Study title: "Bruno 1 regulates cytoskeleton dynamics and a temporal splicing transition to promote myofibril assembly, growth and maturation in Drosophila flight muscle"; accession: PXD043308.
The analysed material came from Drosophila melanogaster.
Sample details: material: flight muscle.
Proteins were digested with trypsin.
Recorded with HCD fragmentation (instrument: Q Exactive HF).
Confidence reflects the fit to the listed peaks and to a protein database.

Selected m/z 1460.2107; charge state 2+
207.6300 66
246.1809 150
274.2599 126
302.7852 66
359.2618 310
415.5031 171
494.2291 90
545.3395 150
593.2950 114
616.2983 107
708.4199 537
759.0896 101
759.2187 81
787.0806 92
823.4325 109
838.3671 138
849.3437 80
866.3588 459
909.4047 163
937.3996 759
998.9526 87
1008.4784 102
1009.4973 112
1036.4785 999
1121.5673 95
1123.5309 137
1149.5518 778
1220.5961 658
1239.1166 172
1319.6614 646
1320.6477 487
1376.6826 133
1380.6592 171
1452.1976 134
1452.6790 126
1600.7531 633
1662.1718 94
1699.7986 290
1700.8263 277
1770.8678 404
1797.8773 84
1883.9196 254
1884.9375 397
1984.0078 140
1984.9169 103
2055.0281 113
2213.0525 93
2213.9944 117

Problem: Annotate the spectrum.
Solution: {"246.18": "y2", "359.26": "y3", "545.34": "y4", "708.42": "y5", "823.43": "y6", "838.37": "a8", "849.34": "b8-NH3", "866.36": "b8", "909.40": "a9", "937.40": "b9", "1008.48": "a10", "1009.50": "y8", "1036.48": "b10", "1123.53": "y9", "1149.55": "b11", "1220.60": "b12", "1319.66": "b13", "1376.68": "b14", "1380.66": "y12", "1600.75": "y14", "1770.87": "y16", "1883.92": "y17", "1884.94": "y17 13C"}

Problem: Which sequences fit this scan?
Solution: {"NDVDGLDHAVLAVGYGSINGEDYWLVK": "almost certain"}

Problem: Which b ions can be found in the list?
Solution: b8, b9, b10, b11, b12, b13 and b14.

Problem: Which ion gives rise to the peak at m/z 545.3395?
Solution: The ion y4 gives the peak at m/z 545.3395; it corresponds to the last 4 residues (WLVK), charge 1+.

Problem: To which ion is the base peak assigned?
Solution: m/z: 1036.4785 | Ion: b10 | Description: the first 10 residues (NDVDGLDHAV), charge 1+

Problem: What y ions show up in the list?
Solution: y2, y3, y4, y5, y6, y8, y9, y12, y14, y16 and y17.